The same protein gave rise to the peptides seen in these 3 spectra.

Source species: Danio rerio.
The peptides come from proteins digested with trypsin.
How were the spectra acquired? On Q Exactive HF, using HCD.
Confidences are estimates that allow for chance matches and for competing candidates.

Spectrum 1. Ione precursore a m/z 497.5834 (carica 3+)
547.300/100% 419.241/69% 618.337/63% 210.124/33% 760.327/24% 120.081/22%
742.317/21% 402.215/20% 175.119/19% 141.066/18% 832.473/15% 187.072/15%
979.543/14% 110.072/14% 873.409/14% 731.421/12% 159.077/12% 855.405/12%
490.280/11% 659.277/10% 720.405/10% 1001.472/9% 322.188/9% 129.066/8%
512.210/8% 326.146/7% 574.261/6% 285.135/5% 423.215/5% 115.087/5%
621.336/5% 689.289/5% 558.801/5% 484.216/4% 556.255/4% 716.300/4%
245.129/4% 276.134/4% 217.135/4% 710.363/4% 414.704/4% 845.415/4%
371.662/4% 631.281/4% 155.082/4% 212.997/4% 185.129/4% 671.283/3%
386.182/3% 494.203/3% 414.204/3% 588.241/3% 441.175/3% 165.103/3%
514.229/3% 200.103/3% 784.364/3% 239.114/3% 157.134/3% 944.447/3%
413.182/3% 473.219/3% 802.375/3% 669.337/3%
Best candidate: ADSTHFTLAGAPFR [0.99]
Peak assignments: 175.12 = y1; 322.19 = y2; 419.24 = y3; 210.12 = y3++; 490.28 = y4; 547.30 = y5; 618.34 = y6; 731.42 = y7; 832.47 = y8; 979.54 = y9; 558.80 = y10++; 187.07 = b2; 512.21 = b5; 659.28 = b6; 760.33 = b7; 873.41 = b8; 944.45 = b9; 1001.47 = b10; 402.22 = y3-NH3; 494.20 = b5-H2O; 742.32 = b7-H2O; 371.66 = b7-H2O++; 855.41 = b8-H2O; 159.08 = a2; 484.22 = a5; 631.28 = a6; 845.42 = a8; 129.07 = AG internal; 157.13 = LA-CO internal; 185.13 = LA internal; 200.10 = AGA internal; 217.14 = PF-CO internal; 239.11 = TH internal; 245.13 = PF internal; 285.14 = HF internal; 326.15 = STH internal; 386.18 = THF internal; 441.18 = DSTH internal; 473.22 = STHF internal; 110.07 = imm H; 120.08 = imm F

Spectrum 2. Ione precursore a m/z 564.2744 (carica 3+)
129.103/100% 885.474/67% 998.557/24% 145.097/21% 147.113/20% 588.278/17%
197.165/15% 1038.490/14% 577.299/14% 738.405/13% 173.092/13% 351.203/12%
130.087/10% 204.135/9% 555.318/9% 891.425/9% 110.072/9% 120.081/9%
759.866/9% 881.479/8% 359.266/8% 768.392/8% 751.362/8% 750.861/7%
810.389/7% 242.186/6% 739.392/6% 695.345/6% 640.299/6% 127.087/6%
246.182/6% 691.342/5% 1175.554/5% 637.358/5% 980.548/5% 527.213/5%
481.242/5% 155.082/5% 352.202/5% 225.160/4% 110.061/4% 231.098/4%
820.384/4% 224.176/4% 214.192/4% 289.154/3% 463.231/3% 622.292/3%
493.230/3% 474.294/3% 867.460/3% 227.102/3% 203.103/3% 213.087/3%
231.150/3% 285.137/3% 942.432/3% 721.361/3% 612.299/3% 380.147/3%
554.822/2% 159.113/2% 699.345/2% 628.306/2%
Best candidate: ATETIHFAENPEFGK [0.99]
Peak assignments: 147.11 = y1; 204.14 = y2; 351.20 = y3; 577.30 = y5; 289.15 = y5++; 691.34 = y6; 820.38 = y7; 891.43 = y8; 1038.49 = y9; 1175.55 = y10; 588.28 = y10++; 695.35 = y12++; 759.87 = y13++; 810.39 = y14++; 173.09 = b2; 129.10 = y1-H2O; 130.09 = y1-NH3; 750.86 = y13-H2O++; 155.08 = b2-H2O; 145.10 = a2; 481.24 = ETIH internal; 110.07 = imm H; 120.08 = imm F; 751.36 = y13-H2O++ iso1
Probable co-eluting peptide: KIFTYDLVK, charge 2, m/z 563.83; its peaks: 242.19 = b2; 246.18 = y2; 359.27 = y3; 474.29 = y4; 637.36 = y5; 738.41 = y6; 768.39 = b6; 881.48 = b7; 885.47 = y7; 980.55 = b8; 998.56 = y8

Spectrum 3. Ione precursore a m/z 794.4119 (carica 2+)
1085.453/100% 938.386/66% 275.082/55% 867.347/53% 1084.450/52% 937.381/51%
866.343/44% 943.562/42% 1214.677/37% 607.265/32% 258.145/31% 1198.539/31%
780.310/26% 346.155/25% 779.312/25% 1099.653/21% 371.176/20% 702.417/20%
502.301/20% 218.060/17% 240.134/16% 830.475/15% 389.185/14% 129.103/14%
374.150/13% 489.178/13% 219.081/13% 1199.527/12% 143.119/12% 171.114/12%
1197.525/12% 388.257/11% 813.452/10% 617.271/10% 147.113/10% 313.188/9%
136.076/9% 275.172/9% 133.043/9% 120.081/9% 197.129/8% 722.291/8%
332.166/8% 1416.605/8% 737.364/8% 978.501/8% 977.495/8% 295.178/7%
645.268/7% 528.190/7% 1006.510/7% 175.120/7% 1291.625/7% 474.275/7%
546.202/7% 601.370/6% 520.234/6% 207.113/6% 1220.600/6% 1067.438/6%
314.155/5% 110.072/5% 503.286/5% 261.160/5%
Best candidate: C[Carbamidomethyl]GGVDGVLQTVNLQK [0.99]
Peak assignments: 147.11 = y1; 275.17 = y2; 388.26 = y3; 502.30 = y4; 601.37 = y5; 702.42 = y6; 830.48 = y7; 943.56 = y8; 1099.65 = y10; 1214.68 = y11; 218.06 = b2; 275.08 = b3; 374.15 = b4; 489.18 = b5; 546.20 = b6; 645.27 = b7; 129.10 = y1-H2O; 258.15 = y2-NH3; 813.45 = y7-NH3; 528.19 = b6-H2O; 133.04 = a1; 346.16 = a4; 617.27 = a7

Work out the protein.
Beta-galactosidase (si:dkey-224e22.2, A0A8M3AS61).

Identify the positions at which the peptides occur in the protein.
ADSTHFTLAGAPFR (52-65), CGGVDGVLQTVNLQK (242-256), ATETIHFAENPEFGK (619-633).

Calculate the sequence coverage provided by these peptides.
Covered: 44 of 646 residues = 7%.